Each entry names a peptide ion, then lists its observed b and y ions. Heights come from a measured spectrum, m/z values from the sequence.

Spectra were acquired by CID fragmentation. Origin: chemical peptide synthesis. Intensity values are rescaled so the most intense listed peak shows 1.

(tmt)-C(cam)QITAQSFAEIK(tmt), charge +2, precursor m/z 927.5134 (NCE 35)
peak 376.276 / 1.00 <y1>;
peak 390.201 / 0.31 <b1>;
peak 462.274 / 0.02 <y6++>;
peak 489.360 / 0.80 <y2>;
peak 518.259 / 0.70 <b2>;
peak 526.303 / 0.01 <y7++>;
peak 561.821 / 0.02 <y8++>;
peak 618.402 / 0.38 <y3>;
peak 631.344 / 0.66 <b3>;
peak 668.887 / 0.02 <y10++>;
peak 689.440 / 0.62 <y4>;
peak 732.391 / 0.58 <b4>;
peak 803.428 / 0.54 <b5>;
peak 836.508 / 0.45 <y5>;
peak 923.540 / 0.03 <y6>;
peak 931.487 / 0.17 <b6>;
peak 1018.519 / 0.31 <b7>;
peak 1051.599 / 0.42 <y7>;
peak 1122.636 / 0.52 <y8>;
peak 1165.587 / 0.24 <b8>;
peak 1223.683 / 0.96 <y9>;
peak 1236.624 / 0.31 <b9>;
peak 1336.767 / 0.38 <y10>;
peak 1365.667 / 0.80 <b10>;
peak 1464.826 / 0.35 <y11>;
peak 1478.751 / 0.56 <b11>

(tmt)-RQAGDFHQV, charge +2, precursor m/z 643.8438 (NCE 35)
peak 246.145 / 0.04 <y2>;
peak 379.211 / 0.16 <b5++>;
peak 383.204 / 0.05 <y3>;
peak 386.271 / 0.02 <b1>;
peak 452.746 / 0.02 <b6++>;
peak 514.330 / 0.22 <b2>;
peak 521.275 / 0.56 <b7++>;
peak 530.272 / 0.41 <y4>;
peak 585.367 / 1.00 <b3>;
peak 702.321 / 0.01 <y6>;
peak 757.415 / 0.81 <b5>;
peak 773.358 / 0.04 <y7>;
peak 901.416 / 0.01 <y8>;
peak 904.484 / 0.06 <b6>;
peak 1041.543 / 0.10 <b7>

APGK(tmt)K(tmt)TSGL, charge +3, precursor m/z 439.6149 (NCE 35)
peak 132.102 / 0.03 <y1>;
peak 169.097 / 0.03 <b2>;
peak 189.123 / 0.10 <y2>;
peak 226.119 / 0.03 <b3>;
peak 276.155 / 0.08 <y3>;
peak 292.192 / 0.15 <b4++>;
peak 367.734 / 0.12 <y5++>;
peak 377.203 / 0.35 <y4>;
peak 470.821 / 0.80 <b5++>;
peak 521.345 / 0.45 <b6++>;
peak 546.363 / 0.12 <y6++>;
peak 564.861 / 0.25 <b7++>;
peak 574.874 / 1.00 <y7++>;
peak 583.377 / 0.03 <b4>;
peak 593.371 / 0.12 <b8++>;
peak 623.400 / 0.18 <y8++>;
peak 734.461 / 0.12 <y5>

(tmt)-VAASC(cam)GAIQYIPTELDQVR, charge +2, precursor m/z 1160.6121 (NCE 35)
peak 400.276 / 0.05 <b2>;
peak 402.246 / 0.11 <y3>;
peak 471.313 / 0.09 <b3>;
peak 517.273 / 0.02 <y4>;
peak 558.345 / 0.06 <b4>;
peak 630.357 / 0.09 <y5>;
peak 681.357 / 0.01 <y11++>;
peak 718.376 / 0.04 <b5>;
peak 759.400 / 0.04 <y6>;
peak 773.417 / 0.01 <y13++>;
peak 775.397 / 0.08 <b6>;
peak 801.928 / 0.02 <y14++>;
peak 846.434 / 0.28 <b7>;
peak 860.447 / 0.05 <y7>;
peak 925.459 / 0.02 <y16++>;
peak 957.500 / 1.00 <y8>;
peak 959.518 / 0.35 <b8>;
peak 960.978 / 0.05 <y17++>;
peak 996.496 / 0.02 <y18++>;
peak 1070.584 / 0.22 <y9>;
peak 1087.577 / 0.23 <b9>;
peak 1233.647 / 0.15 <y10>;
peak 1250.640 / 0.27 <b10>;
peak 1361.706 / 0.18 <y11>;
peak 1363.724 / 0.69 <b11>;
peak 1460.777 / 0.03 <b12>;
peak 1474.790 / 0.14 <y12>;
peak 1545.827 / 0.05 <y13>;
peak 1561.825 / 0.02 <b13>;
peak 1602.849 / 0.08 <y14>;
peak 1690.867 / 0.01 <b14>;
peak 1762.879 / 0.04 <y15>;
peak 1803.951 / 0.01 <b15>;
peak 1849.911 / 0.03 <y16>;
peak 1918.978 / 0.09 <b16>;
peak 1920.948 / 0.07 <y17>;
peak 1991.985 / 0.08 <y18>

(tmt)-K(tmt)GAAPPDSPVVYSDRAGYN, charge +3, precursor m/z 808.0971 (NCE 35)
peak 294.218 / 0.01 <b1++>;
peak 322.728 / 0.02 <b2++>;
peak 358.247 / 0.08 <b3++>;
peak 393.766 / 0.15 <b4++>;
peak 442.292 / 0.06 <b5++>;
peak 548.332 / 1.00 <b7++>;
peak 580.284 / 0.07 <y5>;
peak 587.428 / 0.02 <b1>;
peak 591.848 / 0.17 <b8++>;
peak 620.801 / 0.01 <y11++>;
peak 640.374 / 0.07 <b9++>;
peak 644.450 / 0.01 <b2>;
peak 664.318 / 0.01 <y12++>;
peak 689.908 / 0.18 <b10++>;
peak 695.311 / 0.02 <y6>;
peak 715.487 / 0.11 <b3>;
peak 739.443 / 0.13 <b11++>;
peak 770.357 / 0.09 <y14++>;
peak 782.343 / 0.07 <y7>;
peak 786.524 / 0.40 <b4>;
peak 818.884 / 0.15 <y15++>;
peak 820.974 / 0.03 <b12++>;
peak 864.490 / 0.02 <b13++>;
peak 922.004 / 0.12 <b14++>;
peak 945.406 / 0.16 <y8>;
peak 1000.054 / 0.01 <b15++>;
peak 1044.474 / 0.11 <y9>;
peak 1064.084 / 0.01 <b17++>;
peak 1095.656 / 0.05 <b7>;
peak 1143.543 / 0.03 <y10>;
peak 1145.615 / 0.03 <b18++>;
peak 1182.688 / 0.05 <b8>;
peak 1240.596 / 0.08 <y11>;
peak 1327.628 / 0.19 <y12>;
peak 1442.655 / 0.01 <y13>;
peak 1539.707 / 0.03 <y14>;
peak 1636.760 / 0.03 <y15>

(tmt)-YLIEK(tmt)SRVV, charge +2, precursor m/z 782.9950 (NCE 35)
peak 373.256 / 0.04 <y3>;
peak 393.234 / 0.32 <b1>;
peak 409.276 / 0.07 <y5++>;
peak 460.288 / 0.07 <y4>;
peak 473.798 / 0.02 <y6++>;
peak 506.318 / 0.36 <b2>;
peak 530.340 / 0.04 <y7++>;
peak 553.355 / 0.07 <b5++>;
peak 586.882 / 0.05 <y8++>;
peak 596.871 / 0.11 <b6++>;
peak 619.402 / 0.23 <b3>;
peak 674.921 / 0.95 <b7++>;
peak 724.456 / 1.00 <b8++>;
peak 748.444 / 0.43 <b4>;
peak 817.546 / 0.43 <y5>;
peak 946.588 / 0.38 <y6>;
peak 1059.672 / 0.39 <y7>;
peak 1105.702 / 0.05 <b5>;
peak 1172.756 / 0.43 <y8>;
peak 1192.734 / 0.04 <b6>

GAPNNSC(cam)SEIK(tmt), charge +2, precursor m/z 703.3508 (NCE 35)
peak 376.276 / 0.14 <y1>;
peak 476.752 / 0.01 <y6++>;
peak 489.360 / 0.07 <y2>;
peak 541.237 / 0.03 <b6>;
peak 618.402 / 0.02 <y3>;
peak 639.321 / 1.00 <y9++>;
peak 674.840 / 0.02 <y10++>;
peak 865.465 / 0.03 <y5>;
peak 917.342 / 0.01 <b9>;
peak 952.497 / 0.05 <y6>;
peak 1030.426 / 0.05 <b10>;
peak 1066.540 / 0.01 <y7>

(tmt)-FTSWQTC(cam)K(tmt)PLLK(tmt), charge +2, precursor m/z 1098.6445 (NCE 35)
peak 376.276 / 0.28 <y1>;
peak 377.239 / 0.15 <b1>;
peak 478.286 / 0.13 <b2>;
peak 489.360 / 0.22 <y2>;
peak 565.318 / 0.14 <b3>;
peak 602.444 / 0.03 <y3>;
peak 608.896 / 0.05 <y6++>;
peak 659.420 / 0.03 <y7++>;
peak 699.497 / 1.00 <y4>;
peak 723.449 / 0.17 <y8++>;
peak 749.400 / 0.28 <b8++>;
peak 751.398 / 0.18 <b4>;
peak 797.926 / 0.04 <b9++>;
peak 816.489 / 0.12 <y9++>;
peak 854.468 / 0.33 <b10++>;
peak 860.005 / 0.13 <y10++>;
peak 879.456 / 0.49 <b5>;
peak 910.529 / 0.29 <y11++>;
peak 911.010 / 0.82 <b11++>;
peak 980.504 / 0.19 <b6>;
peak 1056.755 / 0.32 <y5>;
peak 1140.535 / 0.15 <b7>;
peak 1216.785 / 0.27 <y6>;
peak 1317.833 / 0.63 <y7>;
peak 1445.891 / 0.30 <y8>;
peak 1497.792 / 0.81 <b8>;
peak 1631.971 / 0.20 <y9>;
peak 1707.929 / 0.30 <b10>;
peak 1719.003 / 0.19 <y10>;
peak 1820.050 / 0.21 <y11>;
peak 1821.013 / 0.57 <b11>

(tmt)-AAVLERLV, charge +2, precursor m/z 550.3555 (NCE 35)
peak 231.170 / 0.04 <y2>;
peak 301.207 / 0.14 <b1>;
peak 372.244 / 0.14 <b2>;
peak 387.271 / 0.33 <y3>;
peak 435.274 / 1.00 <b6++>;
peak 471.313 / 0.35 <b3>;
peak 491.816 / 0.29 <b7++>;
peak 516.314 / 0.04 <y4>;
peak 584.397 / 0.33 <b4>;
peak 629.398 / 0.12 <y5>;
peak 713.440 / 0.45 <b5>;
peak 728.466 / 0.16 <y6>;
peak 799.504 / 0.24 <y7>